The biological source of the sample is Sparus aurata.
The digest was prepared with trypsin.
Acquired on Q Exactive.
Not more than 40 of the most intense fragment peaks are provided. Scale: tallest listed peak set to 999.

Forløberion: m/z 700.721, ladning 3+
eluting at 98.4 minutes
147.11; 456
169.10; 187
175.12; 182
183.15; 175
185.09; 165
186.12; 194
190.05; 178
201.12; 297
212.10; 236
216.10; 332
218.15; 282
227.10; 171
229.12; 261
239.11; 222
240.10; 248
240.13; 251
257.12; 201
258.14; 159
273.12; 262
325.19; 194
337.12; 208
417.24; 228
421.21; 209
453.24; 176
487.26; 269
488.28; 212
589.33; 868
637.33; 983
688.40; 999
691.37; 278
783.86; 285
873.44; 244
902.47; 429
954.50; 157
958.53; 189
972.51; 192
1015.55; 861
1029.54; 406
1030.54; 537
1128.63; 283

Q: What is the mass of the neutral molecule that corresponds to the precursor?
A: 2099.141 Da = 3 × (m/z − 1.00728).

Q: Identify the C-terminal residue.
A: Lysine, K.

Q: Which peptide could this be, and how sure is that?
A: EKYPNLQVIGGNVVTAAQAK
Certainty: 99%
Runners-up: -

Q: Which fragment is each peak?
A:
mz,ion
147.11,y1
218.15,y2
417.24,y4
488.28,y5
589.33,y6
688.40,y7
958.53,y10
1015.55,y11
1128.63,y12
258.14,b2
421.21,b3
873.44,b7
972.51,b8
201.12,y2-NH3
240.13,b2-H2O
954.50,b8-H2O
212.10,int. PN
325.19,int. PNL
453.24,int. PNLQ